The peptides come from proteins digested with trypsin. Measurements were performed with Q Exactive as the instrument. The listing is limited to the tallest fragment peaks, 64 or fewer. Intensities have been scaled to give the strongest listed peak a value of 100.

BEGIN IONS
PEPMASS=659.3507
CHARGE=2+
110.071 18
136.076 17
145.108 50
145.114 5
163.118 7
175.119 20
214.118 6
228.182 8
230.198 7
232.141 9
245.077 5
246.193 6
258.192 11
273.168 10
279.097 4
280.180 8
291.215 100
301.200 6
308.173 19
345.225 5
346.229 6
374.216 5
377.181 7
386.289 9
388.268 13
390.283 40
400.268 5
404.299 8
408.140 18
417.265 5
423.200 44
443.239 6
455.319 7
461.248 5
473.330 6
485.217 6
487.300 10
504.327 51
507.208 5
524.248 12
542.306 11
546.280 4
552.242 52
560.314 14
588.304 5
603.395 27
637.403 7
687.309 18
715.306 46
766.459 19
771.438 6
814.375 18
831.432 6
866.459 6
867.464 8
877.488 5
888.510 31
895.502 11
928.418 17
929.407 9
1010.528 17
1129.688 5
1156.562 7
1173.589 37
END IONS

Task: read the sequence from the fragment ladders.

The precursor appears at m/z 659.3507 with charge 2+; its neutral mass is 1316.687 Da.

The y ladder begins at 19.018 (water plus a proton) and is read from the C-terminus:
y1 291.215: +272.197 = K(+144.10)
y2 390.283: +99.068 = V
y3 504.327: +114.044 = N
y4 603.395: +99.068 = V
y5 766.459: +163.064 = Y
y6 895.502: +129.043 = E
y7 1010.528: +115.026 = D
Subtracting the last y ion from MH+: 307.17 = Y with the terminal +144.10

b series, reading in from the N-terminus, initial value a proton (1.007):
b1 308.173: +307.166 = Y with the terminal +144.10
b2 423.200: +115.027 = D
b3 552.242: +129.042 = E
b4 715.306: +163.064 = Y
b5 814.375: +99.069 = V
b6 928.418: +114.043 = N
Whole peptide (MH+, less water) minus the last b ion: 371.27 = a mass that would fit K(+144.10) + V

(itraq4)-YDEYVNVK(itraq4) is the matched peptide, and its calculated mass is 1316.686 Da.

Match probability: 99%
Matched peaks: 136.08 (immonium Y); 145.11 (intact tag); 214.12 (int. VN); 245.08 (int. DE); 280.18 (a1); 291.22 (y1); 308.17 (b1); 377.18 (int. YVN); 390.28 (y2); 408.14 (int. DEY); 423.20 (b2); 487.30 (y3-NH3); 504.33 (y3); 507.21 (int. DEYV); 524.25 (a3); 552.24 (b3); 603.40 (y4); 687.31 (a4); 715.31 (b4); 766.46 (y5); 814.38 (b5); 877.49 (y6-H2O); 895.50 (y6); 928.42 (b6); 1010.53 (y7)